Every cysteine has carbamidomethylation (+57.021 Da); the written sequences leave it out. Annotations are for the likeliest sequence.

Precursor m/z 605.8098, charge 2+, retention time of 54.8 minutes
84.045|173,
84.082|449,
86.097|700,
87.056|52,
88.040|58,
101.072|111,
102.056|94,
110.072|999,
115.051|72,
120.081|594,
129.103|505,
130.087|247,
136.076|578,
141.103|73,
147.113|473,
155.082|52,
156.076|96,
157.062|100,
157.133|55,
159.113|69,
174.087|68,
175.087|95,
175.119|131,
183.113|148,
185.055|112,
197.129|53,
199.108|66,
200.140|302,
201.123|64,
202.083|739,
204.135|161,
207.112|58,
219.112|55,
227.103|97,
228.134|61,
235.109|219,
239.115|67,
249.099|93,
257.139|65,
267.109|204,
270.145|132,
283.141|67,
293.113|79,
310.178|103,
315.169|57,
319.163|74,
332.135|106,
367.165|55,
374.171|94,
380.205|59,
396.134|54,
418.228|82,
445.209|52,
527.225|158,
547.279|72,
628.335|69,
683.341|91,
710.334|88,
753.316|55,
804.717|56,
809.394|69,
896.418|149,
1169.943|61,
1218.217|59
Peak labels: 84.045 -> imm E-H2O | 84.082 -> imm K-NH3 | 86.097 -> imm L/I | 87.056 -> imm N | 88.040 -> imm D | 102.056 -> imm E | 129.103 -> y1-H2O+ | 130.087 -> y1-NH3+ | 136.076 -> imm Y | 147.113 -> y1+ | 174.087 -> a2+ | 185.055 -> b2-NH3+ | 202.083 -> b2+ | 204.135 -> y2+ | 315.169 -> b3+ | 319.163 -> y3+ | 418.228 -> y4+ | 547.279 -> y5+ | 710.334 -> y6+ | 809.394 -> y7+
Potential peptides:
* SNISVYEVDGK 90%
Mods: none; Calculated monoisotopic mass: 1209.5877 Da; Mass error: +14.3 ppm; Intensity explained: 47%; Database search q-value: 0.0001; From protein: Histone acetyltransferase KAT8 (KAT8, Q9H7Z6); Species: Homo sapiens; Measured neutral mass: 1209.605 Da; Order not shown by the fragments: S1-N2

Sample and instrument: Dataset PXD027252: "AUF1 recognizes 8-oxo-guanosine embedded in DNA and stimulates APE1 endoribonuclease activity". The material is from Homo sapiens. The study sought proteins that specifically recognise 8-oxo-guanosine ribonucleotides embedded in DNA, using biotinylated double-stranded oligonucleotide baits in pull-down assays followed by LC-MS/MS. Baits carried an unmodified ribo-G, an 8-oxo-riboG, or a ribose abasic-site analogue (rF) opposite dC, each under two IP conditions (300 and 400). Proteolysis was carried out with trypsin. Fragmentation by HCD; spectra measured on Q Exactive.